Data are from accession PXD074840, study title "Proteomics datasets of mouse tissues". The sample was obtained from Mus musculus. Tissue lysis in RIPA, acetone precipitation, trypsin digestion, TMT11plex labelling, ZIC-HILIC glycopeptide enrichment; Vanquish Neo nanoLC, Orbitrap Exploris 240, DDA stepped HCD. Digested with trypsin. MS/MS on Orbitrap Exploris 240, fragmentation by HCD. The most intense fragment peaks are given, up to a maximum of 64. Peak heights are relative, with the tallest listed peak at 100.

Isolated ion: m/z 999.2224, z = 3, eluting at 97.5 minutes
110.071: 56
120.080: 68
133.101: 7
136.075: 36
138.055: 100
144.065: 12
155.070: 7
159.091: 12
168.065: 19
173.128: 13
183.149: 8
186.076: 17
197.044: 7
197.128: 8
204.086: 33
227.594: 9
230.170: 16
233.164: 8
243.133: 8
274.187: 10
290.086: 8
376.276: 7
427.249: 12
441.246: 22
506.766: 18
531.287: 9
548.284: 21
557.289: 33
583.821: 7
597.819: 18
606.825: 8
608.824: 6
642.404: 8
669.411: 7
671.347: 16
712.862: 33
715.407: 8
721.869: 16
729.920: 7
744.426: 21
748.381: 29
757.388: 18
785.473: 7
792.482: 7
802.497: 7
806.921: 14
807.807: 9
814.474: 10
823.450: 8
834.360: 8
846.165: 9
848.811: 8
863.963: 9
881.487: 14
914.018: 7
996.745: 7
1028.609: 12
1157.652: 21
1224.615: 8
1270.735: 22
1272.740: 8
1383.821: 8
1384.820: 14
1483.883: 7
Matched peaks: y(2) +VR at 274.187, y(5) +GAE at 531.287, y(7) +AL at 715.407, y(8) +V at 814.474, y(10) +TL at 1028.609, y(11) +E at 1157.652, y(12) +I at 1270.735, y(13) +L at 1383.821, b(5) at 744.426, b(6) +H at 881.487, b(6)^2 at 441.246, b(7)^2 +M at 506.766, b(8)^2 +T at 557.289, b(9)^2 +V at 606.825, b(10)^2 +E at 671.347, b(11)^2 +T at 721.869, b(12)^2 +A at 757.388, b(13)^2 +V at 806.921, b(8)-H2O^2 at 548.284, b(9)-H2O^2 at 597.819, b(11)-H2O^2 at 712.862, b(12)-H2O^2 at 748.381, int. IE at 243.133, immonium H at 110.071, tag ion at 230.170
Best candidate: (tmt)-IAGC(cam)LHMTVETAVLIETLVALGAEVR (almost certain)
Modified residues: a TMT 6/10/11-plex tag on the N-terminus and carbamidomethylation on C4; Calculated mass: 2994.6449 Da; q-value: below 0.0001; Precursor neutral mass: 2994.645 Da